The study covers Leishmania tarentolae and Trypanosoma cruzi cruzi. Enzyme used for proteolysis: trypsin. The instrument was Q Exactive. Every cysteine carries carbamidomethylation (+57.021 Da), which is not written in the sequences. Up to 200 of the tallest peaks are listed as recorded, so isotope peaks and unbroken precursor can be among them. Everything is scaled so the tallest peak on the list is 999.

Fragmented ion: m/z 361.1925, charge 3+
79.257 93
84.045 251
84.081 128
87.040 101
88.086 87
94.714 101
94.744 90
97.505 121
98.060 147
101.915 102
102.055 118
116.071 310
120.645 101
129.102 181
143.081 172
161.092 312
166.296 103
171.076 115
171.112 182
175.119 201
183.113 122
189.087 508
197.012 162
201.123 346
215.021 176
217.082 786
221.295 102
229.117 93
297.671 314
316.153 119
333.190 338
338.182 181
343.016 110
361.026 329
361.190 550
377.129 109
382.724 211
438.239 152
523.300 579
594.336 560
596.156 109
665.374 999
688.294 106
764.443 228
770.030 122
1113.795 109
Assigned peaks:
imm(E-H2O): 84.045
imm(K-NH3): 84.081
imm(E): 102.055
AA internal: 143.081
a2: 161.092
b2-H2O: 171.076
VA internal: 171.112
y1: 175.119
b2: 189.087
EV-CO internal: 201.123
SE internal: 217.082
EV internal: 229.117
y5 2+: 297.671
SEV internal: 316.153
y6 2+: 333.190
y2: 338.182
precursor 3+: 361.190
y7 2+: 382.724
y8-H2O 2+: 438.239
y4: 523.300
y5: 594.336
y6: 665.374
y7: 764.443
Proposed peptide: TSEVAAGKYR - 0.99
Calculated mass: 1080.5564 Da | Mass error: -0.6 ppm | Share of listed intensity explained: 71% | Bond coverage: 7 of 9 | Order not shown by the fragments: T1-S2, G7-K8